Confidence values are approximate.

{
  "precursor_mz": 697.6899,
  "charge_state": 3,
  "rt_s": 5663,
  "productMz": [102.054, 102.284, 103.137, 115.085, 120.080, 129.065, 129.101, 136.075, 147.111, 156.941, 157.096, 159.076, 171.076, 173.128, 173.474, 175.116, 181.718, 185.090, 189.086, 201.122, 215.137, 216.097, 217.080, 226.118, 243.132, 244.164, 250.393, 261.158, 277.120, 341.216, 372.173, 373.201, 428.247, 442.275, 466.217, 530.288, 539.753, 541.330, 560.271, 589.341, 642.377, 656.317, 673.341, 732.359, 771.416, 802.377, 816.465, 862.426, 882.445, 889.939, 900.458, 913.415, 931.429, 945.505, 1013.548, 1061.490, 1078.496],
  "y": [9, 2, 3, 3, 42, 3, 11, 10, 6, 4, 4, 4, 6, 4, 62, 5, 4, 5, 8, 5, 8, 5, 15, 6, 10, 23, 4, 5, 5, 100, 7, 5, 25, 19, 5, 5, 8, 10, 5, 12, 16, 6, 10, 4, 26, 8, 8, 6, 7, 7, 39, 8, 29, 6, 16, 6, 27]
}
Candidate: TDTNKIEEFLEETLSPPK
Probability correct: 99%
Modified residues: none
Elemental formula: C92H147N21O34
Calculated mass: 2090.0419 Da
Error: +2.8 ppm
Bond coverage: 12 of 17
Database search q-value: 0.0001
From protein: Chloride intracellular channel protein (ROHU_027148, A0A498MCJ8)
Position in protein: 116-133
Taxon: Labeo rohita
Order not shown by the fragments: T1-D2, T3-I6
Fragment assignments: 147.11 -> y_1 +K, 244.16 -> y_2 +P, 341.22 -> y_3 +P, 428.25 -> y_4 +S, 541.33 -> y_5 +L, 642.38 -> y_6 +T, 771.42 -> y_7 +E, 900.46 -> y_8 +E, 1013.55 -> y_9 +L, 217.08 -> b_2 +TD, 673.34 -> b_6, 931.43 -> b_8 +EE, 466.22 -> b_8++, 1078.50 -> b_9 +F, 539.75 -> b_9++, 129.10 -> y_1-H2O, 882.45 -> y_8-H2O, 656.32 -> b_6-NH3, 913.42 -> b_8-H2O, 189.09 -> a_2, 157.10 -> internal-SP-CO, 173.13 -> internal-LS-CO, 185.09 -> internal-SP, 201.12 -> internal-LS, 215.14 -> internal-TL, 216.10 -> internal-TN, 243.13 -> internal-IE, 261.16 -> internal-FL, 372.17 -> internal-IEE, 102.05 -> E immonium, 120.08 -> F immonium

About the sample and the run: Sample organism: Labeo rohita. The peptides come from proteins digested with trypsin. How were the spectra acquired? On Orbitrap Fusion, using HCD.